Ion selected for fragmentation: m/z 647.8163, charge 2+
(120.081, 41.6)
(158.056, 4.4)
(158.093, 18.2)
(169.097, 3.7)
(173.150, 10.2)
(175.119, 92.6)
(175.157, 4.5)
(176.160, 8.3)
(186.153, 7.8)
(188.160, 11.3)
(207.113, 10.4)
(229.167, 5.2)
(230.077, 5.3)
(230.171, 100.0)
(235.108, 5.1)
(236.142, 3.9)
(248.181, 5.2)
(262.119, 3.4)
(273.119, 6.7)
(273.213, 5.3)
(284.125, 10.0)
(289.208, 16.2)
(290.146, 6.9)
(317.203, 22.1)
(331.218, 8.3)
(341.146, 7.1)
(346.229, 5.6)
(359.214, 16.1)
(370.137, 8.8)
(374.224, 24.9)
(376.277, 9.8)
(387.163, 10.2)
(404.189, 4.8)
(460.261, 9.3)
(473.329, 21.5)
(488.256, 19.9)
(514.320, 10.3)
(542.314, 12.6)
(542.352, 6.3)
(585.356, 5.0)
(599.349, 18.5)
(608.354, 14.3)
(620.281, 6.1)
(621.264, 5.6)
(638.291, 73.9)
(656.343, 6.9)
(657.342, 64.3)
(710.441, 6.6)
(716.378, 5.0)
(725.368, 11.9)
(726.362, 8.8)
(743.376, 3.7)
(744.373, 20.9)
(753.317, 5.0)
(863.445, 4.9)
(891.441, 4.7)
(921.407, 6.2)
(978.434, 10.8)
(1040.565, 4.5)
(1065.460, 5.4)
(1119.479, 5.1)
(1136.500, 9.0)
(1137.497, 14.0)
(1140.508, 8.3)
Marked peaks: 120.08 Imm-F | 158.09 y1-NH3 | 169.10 PA internal | 175.12 y1 | 207.11 SF-CO internal | 230.08 ND internal | 230.17 whole tag | 235.11 SF internal | 262.12 FN internal | 273.12 y2-NH3 | 284.13 PAD internal | 289.21 a1 | 290.15 y2 | 317.20 b1 | 341.15 GPAD internal | 346.23 a2 | 374.22 b2 | 387.16 y3-NH3 | 404.19 y3 | 514.32 a4 | 542.31 b4 | 620.28 y5-H2O | 621.26 y5-NH3 | 638.29 y5 | 657.34 b5 | 716.38 a6 | 726.36 b6-H2O | 744.37 b6 | 753.32 y6 | 863.45 a7 | 891.44 b7 | 921.41 y8 | 978.43 y9
Peptide call: (tmt)-SGPADSFNDR [0.99]
Mods: a TMT 6/10/11-plex tag on the N-terminus
Molecular formula: C51[13C]4H84N15[15N]O20
Monoisotopic mass: 1293.6152 Da
Precursor mass error: +2.2 ppm
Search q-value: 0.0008
Protein match: Leucine--tRNA ligase, cytoplasmic (Lars1, Q8BMJ2)
Location: 788-797
Measured neutral mass: 1293.618 Da
Residues whose order the peaks leave open: P3-A4

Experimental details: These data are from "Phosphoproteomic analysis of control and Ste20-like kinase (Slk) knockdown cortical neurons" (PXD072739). Origin (species): Mus musculus. Digestion of the proteins employed trypsin. Spectra were acquired by HCD fragmentation; the instrument was Q Exactive.